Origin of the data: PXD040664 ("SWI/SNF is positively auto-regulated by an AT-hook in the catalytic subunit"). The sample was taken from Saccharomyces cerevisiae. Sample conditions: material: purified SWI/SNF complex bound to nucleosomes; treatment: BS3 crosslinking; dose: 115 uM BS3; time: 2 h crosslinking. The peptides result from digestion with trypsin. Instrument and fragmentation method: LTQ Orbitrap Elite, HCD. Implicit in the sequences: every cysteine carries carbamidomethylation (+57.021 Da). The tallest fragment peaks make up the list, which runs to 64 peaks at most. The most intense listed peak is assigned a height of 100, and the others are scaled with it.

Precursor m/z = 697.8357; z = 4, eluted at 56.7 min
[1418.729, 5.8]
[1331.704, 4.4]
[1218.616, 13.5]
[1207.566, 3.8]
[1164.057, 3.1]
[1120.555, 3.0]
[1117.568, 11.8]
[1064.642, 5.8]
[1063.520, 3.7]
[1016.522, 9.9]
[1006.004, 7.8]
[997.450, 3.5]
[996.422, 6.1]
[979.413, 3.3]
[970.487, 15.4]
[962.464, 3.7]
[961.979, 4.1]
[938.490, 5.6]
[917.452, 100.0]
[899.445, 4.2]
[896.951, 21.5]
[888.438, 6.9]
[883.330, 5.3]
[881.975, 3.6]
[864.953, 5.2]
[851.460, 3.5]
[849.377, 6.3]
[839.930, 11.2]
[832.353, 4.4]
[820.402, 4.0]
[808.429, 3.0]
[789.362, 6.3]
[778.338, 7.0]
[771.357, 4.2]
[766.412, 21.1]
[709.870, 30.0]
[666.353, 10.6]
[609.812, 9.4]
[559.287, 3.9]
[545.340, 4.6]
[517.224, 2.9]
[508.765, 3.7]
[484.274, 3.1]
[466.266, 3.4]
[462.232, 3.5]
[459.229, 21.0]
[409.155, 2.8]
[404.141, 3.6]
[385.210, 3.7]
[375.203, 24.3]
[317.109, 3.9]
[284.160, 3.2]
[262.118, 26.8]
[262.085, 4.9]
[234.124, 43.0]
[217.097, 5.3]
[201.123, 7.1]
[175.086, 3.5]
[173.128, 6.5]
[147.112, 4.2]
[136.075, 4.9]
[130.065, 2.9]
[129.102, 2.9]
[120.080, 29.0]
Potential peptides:
#1 NFISSNDAFNM(+15.99)LSLTTVPCDRIEK (confidence 99%)
Mods: oxidation on M11 | Elemental formula: C119H190N32O41S2 | Monoisotopic mass: 2787.3208 Da | Mass error: -2.5 ppm | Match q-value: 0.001 | Protein match: Transcription regulatory protein SNF6 (SNF6, P18888) | Protein positions: 110-133 | Measured neutral mass: 2787.314 Da
Ions assigned:
[1418.729, 5.8] [y12]
[1331.704, 4.4] [y11]
[1218.616, 13.5] [y10]
[1207.566, 3.8] [y21++]
[1164.057, 3.1] [y20++]
[1120.555, 3.0] [none]
[1117.568, 11.8] [y9]
[1064.642, 5.8] [none]
[1063.520, 3.7] [y18++]
[1016.522, 9.9] [y8]
[1006.004, 7.8] [y17++]
[997.450, 3.5] [none]
[996.422, 6.1] [none]
[979.413, 3.3] [b9-NH3]
[970.487, 15.4] [y16++]
[962.464, 3.7] [none]
[961.979, 4.1] [y16-NH3++]
[938.490, 5.6] [y16-CH4SO++]
[917.452, 100.0] [y7]
[899.445, 4.2] [y7-H2O]
[896.951, 21.5] [y15++]
[888.438, 6.9] [y15-NH3++]
[883.330, 5.3] [none]
[881.975, 3.6] [none]
[864.953, 5.2] [y15-CH4SO++]
[851.460, 3.5] [none]
[849.377, 6.3] [b8]
[839.930, 11.2] [y14++]
[832.353, 4.4] [b8-NH3]
[820.402, 4.0] [y6]
[808.429, 3.0] [none]
[789.362, 6.3] [none]
[778.338, 7.0] [b7]
[771.357, 4.2] [none]
[766.412, 21.1] [y13++]
[709.870, 30.0] [y12++]
[666.353, 10.6] [y11++]
[609.812, 9.4] [y10++]
[559.287, 3.9] [y9++]
[545.340, 4.6] [y4]
[517.224, 2.9] [none]
[508.765, 3.7] [y8++]
[484.274, 3.1] [none]
[466.266, 3.4] [none]
[462.232, 3.5] [b4]
[459.229, 21.0] [y7++]
[409.155, 2.8] [FNM(+15.99) internal]
[404.141, 3.6] [SSND internal]
[385.210, 3.7] [none]
[375.203, 24.3] [b3]
[317.109, 3.9] [SND internal]
[284.160, 3.2] [none]
[262.118, 26.8] [b2]
[262.085, 4.9] [NM(+15.99) internal]
[234.124, 43.0] [a2]
[217.097, 5.3] [none]
[201.123, 7.1] [IS internal]
[175.086, 3.5] [none]
[173.128, 6.5] [IS-CO internal]
[147.112, 4.2] [y1]
[136.075, 4.9] [none]
[130.065, 2.9] [none]
[129.102, 2.9] [y1-H2O]
[120.080, 29.0] [F immonium]